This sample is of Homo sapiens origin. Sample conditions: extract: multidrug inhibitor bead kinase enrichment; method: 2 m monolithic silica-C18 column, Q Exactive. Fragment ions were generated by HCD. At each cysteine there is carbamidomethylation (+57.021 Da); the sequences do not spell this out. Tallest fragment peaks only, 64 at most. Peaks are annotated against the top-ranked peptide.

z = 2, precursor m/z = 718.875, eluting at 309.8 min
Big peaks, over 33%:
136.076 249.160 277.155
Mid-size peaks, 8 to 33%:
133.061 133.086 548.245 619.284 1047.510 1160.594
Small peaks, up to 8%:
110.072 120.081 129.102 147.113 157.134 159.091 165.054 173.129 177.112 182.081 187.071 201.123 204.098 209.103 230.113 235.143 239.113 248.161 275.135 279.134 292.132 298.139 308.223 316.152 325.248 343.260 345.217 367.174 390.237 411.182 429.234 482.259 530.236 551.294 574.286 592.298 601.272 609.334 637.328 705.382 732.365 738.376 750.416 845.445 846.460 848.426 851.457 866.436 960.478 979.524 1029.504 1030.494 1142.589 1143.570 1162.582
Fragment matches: imm. H (110.072), imm. Y (136.076), int. IS-28 (173.129), y(1) (182.081), int. IS (201.123), int. AH (209.103), int. TQ (230.113), int. HT (239.113), a(2) (249.160), b(2) (277.155), int. ISD-18 (298.139), int. ISD (316.152), int. HTQ (367.174), b(3) (390.237), int. ISDL (429.234), y(4)-18 (530.236), y(4) (548.245), b(5)-18 (574.286), b(5) (592.298), y(5)-18 (601.272), y(5) (619.284), b(6) (705.382), y(6) (732.365), y(7) (845.445), y(8) (960.478), y(9)-18 (1029.504), y(9) (1047.510), y(10)-18 (1142.589), y(10)-17 (1143.570), y(10) (1160.594)
Candidate: IYISDLLAHTQY
How sure: 99%
Modifications: none
Organism: Homo sapiens